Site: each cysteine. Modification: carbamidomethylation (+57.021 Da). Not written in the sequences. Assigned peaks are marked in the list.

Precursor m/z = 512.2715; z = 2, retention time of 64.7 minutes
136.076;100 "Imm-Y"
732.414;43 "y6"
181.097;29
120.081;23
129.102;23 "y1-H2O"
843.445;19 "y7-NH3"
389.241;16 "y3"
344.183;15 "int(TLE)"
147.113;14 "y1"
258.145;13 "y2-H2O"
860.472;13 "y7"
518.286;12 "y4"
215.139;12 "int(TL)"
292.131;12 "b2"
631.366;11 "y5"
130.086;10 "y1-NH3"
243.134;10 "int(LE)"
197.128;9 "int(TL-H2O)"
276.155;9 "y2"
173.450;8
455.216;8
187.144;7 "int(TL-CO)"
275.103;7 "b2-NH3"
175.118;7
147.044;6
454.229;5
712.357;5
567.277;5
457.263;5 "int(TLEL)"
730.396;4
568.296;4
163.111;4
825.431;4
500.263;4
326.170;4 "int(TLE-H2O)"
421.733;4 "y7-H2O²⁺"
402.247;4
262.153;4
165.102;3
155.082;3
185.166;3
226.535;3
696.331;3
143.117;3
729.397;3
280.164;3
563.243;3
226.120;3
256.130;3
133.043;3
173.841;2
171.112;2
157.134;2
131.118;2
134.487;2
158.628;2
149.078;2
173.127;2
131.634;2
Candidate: YQTLELEK
Match confidence: 0.99
Alternative assignments: none found
Calculated monoisotopic mass: 1022.5284 Da
Precursor mass error: +0.0 ppm
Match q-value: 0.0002

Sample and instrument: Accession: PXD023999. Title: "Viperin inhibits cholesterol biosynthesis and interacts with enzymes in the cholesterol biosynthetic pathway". The sample analysed here came from Homo sapiens. Sample details: strain: HEK293T; material: cells; genotype: 3x-FLAG-viperin overexpression; treatment: anti-FLAG pull-down; extract: anti-FLAG immunoprecipitation. For digestion, trypsin was used. The mass spectrometer used was Orbitrap Fusion, with HCD as the fragmentation method.